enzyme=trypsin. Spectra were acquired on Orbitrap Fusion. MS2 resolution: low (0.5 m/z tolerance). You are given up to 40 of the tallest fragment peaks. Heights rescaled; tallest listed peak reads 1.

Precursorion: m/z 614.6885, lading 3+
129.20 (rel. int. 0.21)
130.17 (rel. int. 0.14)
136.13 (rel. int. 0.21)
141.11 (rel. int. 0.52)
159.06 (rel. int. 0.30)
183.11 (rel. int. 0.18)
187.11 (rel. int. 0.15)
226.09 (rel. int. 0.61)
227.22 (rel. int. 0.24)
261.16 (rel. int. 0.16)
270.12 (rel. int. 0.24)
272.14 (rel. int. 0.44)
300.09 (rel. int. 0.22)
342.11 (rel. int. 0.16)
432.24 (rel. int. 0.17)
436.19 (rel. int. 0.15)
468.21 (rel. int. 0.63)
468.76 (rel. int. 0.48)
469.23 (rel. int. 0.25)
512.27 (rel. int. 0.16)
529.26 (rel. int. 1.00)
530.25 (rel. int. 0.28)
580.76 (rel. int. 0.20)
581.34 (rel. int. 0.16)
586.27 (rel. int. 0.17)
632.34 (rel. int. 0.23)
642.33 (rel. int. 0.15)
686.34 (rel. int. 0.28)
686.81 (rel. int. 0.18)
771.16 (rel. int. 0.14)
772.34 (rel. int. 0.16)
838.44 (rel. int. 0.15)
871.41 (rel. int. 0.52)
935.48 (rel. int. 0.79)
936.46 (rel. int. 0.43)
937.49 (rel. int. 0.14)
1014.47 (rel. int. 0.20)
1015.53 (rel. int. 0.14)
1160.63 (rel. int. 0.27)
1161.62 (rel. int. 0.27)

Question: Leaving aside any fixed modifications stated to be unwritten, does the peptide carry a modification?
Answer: No.

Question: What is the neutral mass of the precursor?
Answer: The value is 1841.044 Da, the product of (m/z − 1.00728) and 3.

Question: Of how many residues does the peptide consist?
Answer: 17 residues long.

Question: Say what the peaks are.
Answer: 432.24: y(4); 529.26: y(5) +P; 642.33: y(6) +L; 838.44: y(8) +PV; 935.48: y(9) +P; 468.21: y(9)++; 1160.63: y(11) +PK; 580.76: y(11)++; 686.34: y(13)++ +PL; 772.34: y(15)++ +GD; 300.09: b(2) +LW; 512.27: y(5)-NH3; 272.14: a(2); 159.06: imm W; 530.25: y(5) M+1; 936.46: y(9) M+1

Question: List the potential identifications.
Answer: LWGDPLPKPPVLPPTSK (confidence 99%)

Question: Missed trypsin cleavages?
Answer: None.

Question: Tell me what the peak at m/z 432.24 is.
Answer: The ion observed at m/z 432.24 is y(4). It represents the last 4 residues (PTSK), charge 1+.

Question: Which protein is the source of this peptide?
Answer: Lysozyme (Tery_4180, Q10X39), residues 236 to 252.

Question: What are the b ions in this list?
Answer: b2.